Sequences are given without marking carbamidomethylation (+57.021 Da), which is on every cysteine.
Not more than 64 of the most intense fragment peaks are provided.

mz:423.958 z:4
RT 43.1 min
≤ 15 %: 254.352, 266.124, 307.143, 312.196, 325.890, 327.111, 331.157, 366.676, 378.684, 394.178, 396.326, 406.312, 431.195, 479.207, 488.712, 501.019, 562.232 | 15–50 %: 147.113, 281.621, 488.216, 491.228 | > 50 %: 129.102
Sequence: HSAEHVAENVKPSCK
Match confidence: firm
Alternatives: n/a
Chemical formula: C70H113N23O24S
Explained intensity: 76%
Bonds covered: 9 of 14
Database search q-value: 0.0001
Residues whose order the peaks leave open: H1-H5, V10-K11
Ion assignments: y1-H2O = 129.102, y1 = 147.113, b5^2 = 281.621, y2 = 307.143, b6^2 = 331.157, b7^2 = 366.676, y3 = 394.178, b8^2 = 431.195, b9-H2O^2 = 479.207, b9^2 = 488.216, y4 = 491.228, b5 = 562.232

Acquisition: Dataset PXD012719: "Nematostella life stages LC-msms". Origin (species): Nematostella vectensis. The protein sample was treated with trypsin for digestion. How were the spectra acquired? On Q Exactive, using HCD.